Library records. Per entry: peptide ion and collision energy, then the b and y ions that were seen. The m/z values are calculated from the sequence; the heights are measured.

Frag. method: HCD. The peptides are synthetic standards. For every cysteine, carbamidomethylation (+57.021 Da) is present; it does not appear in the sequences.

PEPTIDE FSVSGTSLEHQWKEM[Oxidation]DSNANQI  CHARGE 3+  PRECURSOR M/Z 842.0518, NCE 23
* 132.102=265 y1
* 235.108=973 b2
* 260.160=263 y2
* 374.203=168 y3
* 421.208=216 b4
* 939.920=177 b16 2+
* 973.439=190 y16 2+
* 1052.474=387 y18 2+
* 1095.990=1000 y19 2+
* 1132.997=583 b20 2+
* 1145.524=499 y20 2+
* 1189.040=143 y21 2+
* 1197.027=286 b21 2+

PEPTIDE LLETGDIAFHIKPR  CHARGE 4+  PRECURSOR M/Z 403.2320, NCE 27
* 175.119=57 y1
* 227.175=176 b2
* 325.708=488 y5 2+
* 356.218=102 b3
* 399.243=452 y6 2+
* 400.267=158 y3
* 434.761=1000 y7 2+
* 491.303=274 y8 2+
* 513.351=267 y4
* 548.817=138 y9 2+
* 577.327=119 y10 2+
* 627.851=100 y11 2+
* 629.314=106 b6
* 650.410=64 y5
* 692.373=50 y12 2+
* 797.478=62 y6

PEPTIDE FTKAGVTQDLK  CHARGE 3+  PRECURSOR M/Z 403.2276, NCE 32
* 147.113=565 y1
* 249.123=109 b2
* 260.197=1000 y2
* 302.669=49 y5 2+
* 353.200=16 b7 2+
* 375.224=356 y3
* 377.218=24 b3
* 416.232=17 y8 2+
* 448.255=47 b4
* 480.280=82 y9 2+
* 503.282=239 y4
* 505.277=193 b5
* 530.803=92 y10 2+
* 604.330=753 y5
* 703.398=50 y6
* 705.393=18 b7
* 760.420=241 y7
* 831.457=604 y8
* 833.452=44 b8
* 948.479=11 b9

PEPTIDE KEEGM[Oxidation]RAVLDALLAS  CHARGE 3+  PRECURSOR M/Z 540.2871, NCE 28
* 106.050=110 y1
* 177.087=145 y2
* 290.171=12 y3
* 515.771=15 b9 2+
* 573.285=35 b10 2+
* 608.803=263 b11 2+
* 665.345=1000 b12 2+
* 721.887=567 b13 2+
* 757.406=100 b14 2+
* 1030.535=6 b9

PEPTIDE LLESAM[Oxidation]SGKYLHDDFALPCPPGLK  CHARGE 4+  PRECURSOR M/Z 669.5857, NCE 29
* 147.113=111 y1
* 227.175=260 b2
* 260.197=26 y2
* 356.218=55 b3
* 384.707=775 y7 2+
* 414.271=59 y4
* 441.249=47 y8 2+
* 511.324=819 y5
* 514.287=23 b5
* 526.249=93 b14 3+
* 575.271=37 b15 3+
* 605.313=22 b11 2+
* 661.323=85 b6
* 665.329=32 y12 2+
* 671.354=132 y6
* 672.340=63 y18 3+
* 673.842=34 b12 2+
* 721.352=25 y19 3+
* 731.356=26 b13 2+
* 733.858=27 y13 2+
* 748.355=34 b7
* 768.407=1000 y7
* 788.869=104 b14 2+
* 790.401=60 y14 2+
* 817.056=179 y22 3+
* 854.750=68 y23 3+
* 862.403=249 b15 2+
* 881.491=99 y8
* 897.922=560 b16 2+
* 933.471=38 b9
* 952.528=80 y9
* 954.464=139 b17 2+
* 964.490=44 y17 2+
* 1008.006=32 y18 2+
* 1099.597=37 y10
* 1160.559=37 y21 2+
* 1214.624=24 y11

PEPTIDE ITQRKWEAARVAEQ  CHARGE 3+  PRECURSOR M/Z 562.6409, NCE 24
* 147.076=798 y1
* 215.139=208 b2
* 276.119=74 y2
* 314.200=46 b5 2+
* 347.156=22 y3
* 407.240=301 b6 2+
* 446.225=19 y4
* 471.761=436 b7 2+
* 499.299=28 b4
* 507.280=138 b8 2+
* 530.265=125 y9 2+
* 542.799=35 b9 2+
* 594.312=18 y10 2+
* 602.326=52 y5
* 620.849=67 b10 2+
* 627.394=224 b5
* 670.383=46 b11 2+
* 672.363=66 y11 2+
* 673.363=147 y6
* 705.902=230 b12 2+
* 736.392=499 y12 2+
* 744.400=368 y7
* 770.423=1000 b13 2+
* 786.916=698 y13 2+
* 813.473=17 b6
* 873.442=165 y8
* 1059.522=41 y9

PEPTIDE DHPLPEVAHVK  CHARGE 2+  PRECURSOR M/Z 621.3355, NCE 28
* 147.113=16 y1
* 246.181=28 y2
* 253.093=1000 b2
* 350.146=55 b3
* 383.240=35 y3
* 390.224=39 y7 2+
* 446.766=6 y8 2+
* 454.277=28 y4
* 463.230=99 b4
* 495.293=87 y9 2+
* 498.749=92 b9 2+
* 548.283=53 b10 2+
* 553.346=25 y5
* 560.283=2 b5
* 563.822=80 y10 2+
* 682.388=6 y6
* 689.325=6 b6
* 779.441=285 y7
* 788.394=8 b7
* 859.431=32 b8
* 892.525=51 y8
* 989.578=809 y9
* 996.490=14 b9
* 1095.558=5 b10

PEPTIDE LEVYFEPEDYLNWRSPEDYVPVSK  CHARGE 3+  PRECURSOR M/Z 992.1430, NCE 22
* 147.113=4 y1
* 234.145=20 y2
* 243.134=560 b2
* 342.202=415 b3
* 430.266=148 y4
* 505.266=149 b4
* 517.264=5 y9 2+
* 529.334=11 y5
* 638.830=18 y11 2+
* 652.334=133 b5
* 692.398=37 y6
* 731.870=21 y12 2+
* 781.377=225 b6
* 788.891=35 y13 2+
* 807.425=6 y7
* 845.433=18 y14 2+
* 878.429=38 b7
* 926.965=46 y15 2+
* 927.938=22 b14 2+
* 971.455=6 b15 2+
* 984.479=25 y16 2+
* 1007.472=6 b8
* 1033.520=14 y9
* 1049.000=20 y17 2+
* 1097.526=1000 y18 2+
* 1120.552=10 y10
* 1122.499=5 b9
* 1162.047=398 y19 2+
* 1235.582=444 y20 2+
* 1273.082=10 b20 2+
* 1317.113=337 y21 2+
* 1366.648=136 y22 2+
* 1431.169=12 y23 2+

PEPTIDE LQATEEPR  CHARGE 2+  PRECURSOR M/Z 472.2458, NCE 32
* 175.119=22 y1
* 242.150=270 b2
* 272.172=349 y2
* 313.187=40 b3
* 316.156=20 y5 2+
* 351.674=1 y6 2+
* 401.214=80 y3
* 414.235=2 b4
* 415.704=5 y7 2+
* 530.257=75 y4
* 631.305=221 y5
* 702.342=1000 y6
* 830.400=72 y7

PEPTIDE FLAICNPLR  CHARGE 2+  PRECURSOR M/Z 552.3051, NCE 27
* 175.119=61 y1
* 261.160=393 b2
* 330.168=34 y5 2+
* 332.197=239 b3
* 385.256=60 y3
* 386.710=47 y6 2+
* 422.229=52 y7 2+
* 445.281=25 b4
* 478.771=39 y8 2+
* 499.299=98 y4
* 659.329=484 y5
* 772.413=291 y6
* 843.451=1000 y7
* 956.535=48 y8

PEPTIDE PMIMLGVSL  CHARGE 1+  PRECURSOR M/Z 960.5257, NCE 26
* 219.134=45 y2
* 229.101=245 b2
* 342.185=745 b3
* 473.225=805 b4
* 488.308=107 y5
* 586.309=661 b5
* 619.348=155 y6
* 643.331=968 b6
* 732.432=60 y7
* 742.399=1000 b7
* 829.431=417 b8

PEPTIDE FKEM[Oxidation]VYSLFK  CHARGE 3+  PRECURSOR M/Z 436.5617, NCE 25
* 147.113=150 y1
* 204.136=6 y3 2+
* 247.652=28 y4 2+
* 276.171=107 b2
* 276.628=124 b4 2+
* 294.181=371 y2
* 326.162=83 b5 2+
* 329.184=85 y5 2+
* 378.718=10 y6 2+
* 405.213=42 b3
* 407.265=149 y3
* 407.694=19 b6 2+
* 451.210=24 b7 2+
* 452.236=6 y7 2+
* 494.297=1000 y4
* 507.752=4 b8 2+
* 516.757=9 y8 2+
* 552.249=260 b4
* 580.805=430 y9 2+
* 651.317=351 b5
* 657.361=542 y5
* 756.429=70 y6
* 814.380=12 b6
* 901.412=22 b7
* 903.464=4 y7
* 1014.496=23 b8
* 1032.507=10 y8

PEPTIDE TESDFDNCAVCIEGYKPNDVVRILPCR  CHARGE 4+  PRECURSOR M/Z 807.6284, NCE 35
* 175.119=484 y1
* 231.098=1000 b2
* 318.130=174 b3
* 432.202=162 y3
* 433.157=147 b4
* 506.808=251 y8 2+
* 545.286=78 y4
* 669.869=705 y11 2+
* 697.028=214 y17 3+
* 730.050=99 y18 3+
* 733.917=236 y12 2+
* 815.448=148 y13 2+
* 843.959=488 y14 2+
* 908.480=546 y15 2+
* 932.770=132 b24 3+
* 965.022=345 y16 2+
* 1045.038=506 y17 2+